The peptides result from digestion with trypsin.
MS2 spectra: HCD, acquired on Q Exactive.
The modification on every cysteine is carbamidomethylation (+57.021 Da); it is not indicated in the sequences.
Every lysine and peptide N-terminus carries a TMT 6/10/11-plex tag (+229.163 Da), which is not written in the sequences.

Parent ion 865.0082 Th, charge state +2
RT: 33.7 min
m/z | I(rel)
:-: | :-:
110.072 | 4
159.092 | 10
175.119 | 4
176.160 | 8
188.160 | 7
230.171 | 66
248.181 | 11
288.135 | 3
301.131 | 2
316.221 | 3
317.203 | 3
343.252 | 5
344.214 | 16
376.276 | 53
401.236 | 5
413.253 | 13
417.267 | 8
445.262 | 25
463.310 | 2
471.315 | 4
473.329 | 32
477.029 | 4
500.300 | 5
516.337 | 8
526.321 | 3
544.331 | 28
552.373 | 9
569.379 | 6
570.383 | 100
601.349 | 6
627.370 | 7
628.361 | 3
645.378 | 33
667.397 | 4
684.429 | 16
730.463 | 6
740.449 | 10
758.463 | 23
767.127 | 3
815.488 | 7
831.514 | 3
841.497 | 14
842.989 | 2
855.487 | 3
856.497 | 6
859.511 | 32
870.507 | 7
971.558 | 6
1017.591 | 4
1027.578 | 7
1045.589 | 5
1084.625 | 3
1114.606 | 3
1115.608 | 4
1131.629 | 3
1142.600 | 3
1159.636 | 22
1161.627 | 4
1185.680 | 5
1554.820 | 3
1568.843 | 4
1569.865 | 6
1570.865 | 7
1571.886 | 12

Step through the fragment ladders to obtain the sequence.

Given a precursor m/z of 865.0082 and a charge of 2+, the neutral mass equals 1728.002 Da.

y series, C-terminal end first, starting from the mass of water plus a proton (19.018):
y1 376.276: +357.258 = K(+229.16)
y2 473.329: +97.053 = P
y3 570.383: +97.054 = P
y4 684.429: +114.046 = N
y5 870.507: +186.078 = W
y6 971.558: +101.051 = T
y8 1185.680: +214.122 = maybe L/I + T; order not shown
From the last y ion up to MH+: 543.33 = a gap, not read here

Reading from the N-terminal end, the b series starts at a proton (1.007):
b1 344.214: +343.207 = N with the terminal +229.16
b2 445.262: +101.048 = T
b3 544.331: +99.069 = V
b4 645.378: +101.047 = T
b5 758.463: +113.085 = L/I
b6 859.511: +101.048 = T
b7 1045.589: +186.078 = W
b8 1159.636: +114.047 = N
How far from the last b ion to MH+ minus water? 551.36 = a gap, not read here

The peptide NTVTLTWNPPK is the match, with a theoretical mass of 1727.998 Da. These steps cannot tell L from I.

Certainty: near certain, 99%
Fragment ions:
y1 376.276
y2 473.329
y3 570.383
y4 684.429
y5 870.507
y6 971.558
y8 1185.680
b1 344.214
b2 445.262
b3 544.331
b4 645.378
b5 758.463
b6 859.511
b7 1045.589
b8 1159.636
y3-H2O 552.373
y4-NH3 667.397
b3-H2O 526.321
b4-H2O 627.370
b5-H2O 740.449
b6-H2O 841.497
b7-H2O 1027.578
b8-NH3 1142.600
a1 316.221
a2 417.267
a3 516.337
a5 730.463
a6 831.514
a7 1017.591
p-NH3++ 856.497
internal-TW 288.135
internal-WN 301.131
imm W 159.092
whole tag 230.171